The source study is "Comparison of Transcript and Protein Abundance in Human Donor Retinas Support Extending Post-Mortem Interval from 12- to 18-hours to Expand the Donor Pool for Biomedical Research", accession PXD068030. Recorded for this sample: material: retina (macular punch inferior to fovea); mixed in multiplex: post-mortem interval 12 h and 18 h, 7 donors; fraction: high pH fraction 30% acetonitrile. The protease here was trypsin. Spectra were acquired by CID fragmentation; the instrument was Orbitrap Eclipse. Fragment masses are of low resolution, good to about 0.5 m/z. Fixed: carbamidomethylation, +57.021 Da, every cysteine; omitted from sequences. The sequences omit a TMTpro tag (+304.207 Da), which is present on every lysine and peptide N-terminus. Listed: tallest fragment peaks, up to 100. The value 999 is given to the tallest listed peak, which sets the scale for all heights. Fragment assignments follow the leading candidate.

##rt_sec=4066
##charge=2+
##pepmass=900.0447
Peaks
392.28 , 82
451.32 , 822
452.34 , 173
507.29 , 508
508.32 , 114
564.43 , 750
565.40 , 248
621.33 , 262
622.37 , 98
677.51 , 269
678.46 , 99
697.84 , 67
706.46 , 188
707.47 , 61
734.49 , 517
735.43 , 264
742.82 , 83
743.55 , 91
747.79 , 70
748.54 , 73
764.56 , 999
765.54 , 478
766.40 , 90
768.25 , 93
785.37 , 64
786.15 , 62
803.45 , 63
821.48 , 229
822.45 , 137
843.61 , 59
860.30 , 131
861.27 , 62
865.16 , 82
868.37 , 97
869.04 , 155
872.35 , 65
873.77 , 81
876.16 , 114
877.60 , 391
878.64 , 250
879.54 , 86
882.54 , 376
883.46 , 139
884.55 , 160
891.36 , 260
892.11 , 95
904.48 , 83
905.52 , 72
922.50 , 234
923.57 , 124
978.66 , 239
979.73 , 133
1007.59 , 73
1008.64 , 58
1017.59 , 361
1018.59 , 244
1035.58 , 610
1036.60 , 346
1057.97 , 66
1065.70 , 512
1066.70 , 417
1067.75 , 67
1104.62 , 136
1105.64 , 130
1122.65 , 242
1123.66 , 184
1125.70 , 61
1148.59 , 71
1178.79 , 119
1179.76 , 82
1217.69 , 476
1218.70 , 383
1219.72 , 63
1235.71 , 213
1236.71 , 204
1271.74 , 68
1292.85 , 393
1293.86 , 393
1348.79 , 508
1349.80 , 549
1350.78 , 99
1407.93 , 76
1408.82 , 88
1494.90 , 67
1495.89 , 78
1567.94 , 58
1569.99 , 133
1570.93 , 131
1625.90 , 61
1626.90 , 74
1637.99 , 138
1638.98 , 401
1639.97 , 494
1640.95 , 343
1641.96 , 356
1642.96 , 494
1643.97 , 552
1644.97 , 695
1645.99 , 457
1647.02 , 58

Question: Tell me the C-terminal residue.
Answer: K, that is, lysine.

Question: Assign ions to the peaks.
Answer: 451.32 is y1; 564.43 is y2; 677.51 is y3; 764.56 is y4; 877.60 is y5; 978.66 is y6; 1065.70 is y7; 1178.79 is y8; 1292.85 is y9; 1407.93 is y10; 392.28 is b1; 507.29 is b2; 621.33 is b3; 734.49 is b4; 821.48 is b5; 922.50 is b6; 1035.58 is b7; 1122.65 is b8; 1235.71 is b9; 1348.79 is b10; 803.45 is b5-H2O; 904.48 is b6-H2O; 1017.59 is b7-H2O; 1104.62 is b8-H2O; 1217.69 is b9-H2O; 706.46 is a4; 1007.59 is a7; 891.36 is precursor-H2O^2+; 452.34 is y1 M+1; 508.32 is b2 M+1; 565.40 is y2 M+1; 622.37 is b3 M+1; 678.46 is y3 M+1; 735.43 is b4 M+1; 765.54 is y4 M+1; 822.45 is b5 M+1; 878.64 is y5 M+1; 923.57 is b6 M+1; 979.73 is y6 M+1; 1036.60 is b7 M+1; 1066.70 is y7 M+1; 1123.66 is b8 M+1; 1179.76 is y8 M+1; 1218.70 is b9-H2O M+1; 1236.71 is b9 M+1; 1293.86 is y9 M+1

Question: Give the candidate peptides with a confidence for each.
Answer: SDNISTISILK
Chance of being right: 99%

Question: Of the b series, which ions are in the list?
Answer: b1, b2, b3, b4, b5, b6, b7, b8, b9 and b10.